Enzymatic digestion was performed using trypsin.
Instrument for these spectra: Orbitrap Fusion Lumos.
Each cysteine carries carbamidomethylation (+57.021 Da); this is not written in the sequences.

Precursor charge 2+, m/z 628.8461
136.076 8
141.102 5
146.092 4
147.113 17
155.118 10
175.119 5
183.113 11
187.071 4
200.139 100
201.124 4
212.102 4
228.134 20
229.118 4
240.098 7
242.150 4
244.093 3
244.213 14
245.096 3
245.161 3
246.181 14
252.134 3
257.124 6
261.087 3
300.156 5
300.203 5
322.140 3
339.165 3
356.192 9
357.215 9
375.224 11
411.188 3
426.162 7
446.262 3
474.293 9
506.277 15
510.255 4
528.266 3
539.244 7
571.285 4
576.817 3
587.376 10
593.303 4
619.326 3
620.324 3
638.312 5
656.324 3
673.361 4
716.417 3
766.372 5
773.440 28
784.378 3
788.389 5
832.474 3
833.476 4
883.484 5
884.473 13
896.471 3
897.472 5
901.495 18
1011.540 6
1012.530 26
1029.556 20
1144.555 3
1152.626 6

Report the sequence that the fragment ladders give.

The precursor at m/z 628.8461 with charge 2+ has a neutral mass of 1255.678 Da.

The y ladder begins at 19.018 (water plus a proton) and is read from the C-terminus:
y1 147.113: +128.095 = K
y2 246.181: +99.068 = V
y3 375.224: +129.043 = E
y4 474.293: +99.069 = V
y5 587.376: +113.083 = L/I
y6 716.417: +129.041 = E
y7 773.440: +57.023 = G
y8 901.495: +128.055 = Q
y9 1029.556: +128.061 = Q
What remains between the final y ion and the whole peptide (MH+)? 227.13 = possibly A + R, or L/I + N, or Q + V

Stepping through the b ions from the N-terminus, beginning from a proton (1.007):
b2 228.134: +227.127 = possibly A + R, or L/I + N, or Q + V
b3 356.192: +128.058 = Q

So far the sequence reads [gap 227.127]QQGELVEVK, with masses in place of the unread parts. Each L may be isoleucine.

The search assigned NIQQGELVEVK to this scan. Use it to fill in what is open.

NI accounts for the 227.127 gap (calc. 227.127).
Its calculated mass is 1255.677 Da, and the precursor gives 1255.678.

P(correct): 0.99
Labelled peaks:
* 200.139 = a2
* 773.440 = y7
* 1012.530 = y9-17
* 1029.556 = y9
* 228.134 = b2
* 901.495 = y8
* 147.113 = y1
* 506.277 = y9-18(2+)
* 246.181 = y2
* 884.473 = y8-17
* 375.224 = y3
* 587.376 = y5
* 357.215 = y3-18
* 474.293 = y4
* 356.192 = b3
* 1011.540 = y9-18
* 257.124 = internal QQ
* 883.484 = y8-18
* 300.156 = internal GEL
* 766.372 = b7-17
* 187.071 = internal GE
* 242.150 = internal IQ
* 229.118 = internal VE
* 201.124 = internal VE-28
* 339.165 = b3-17
* 716.417 = y6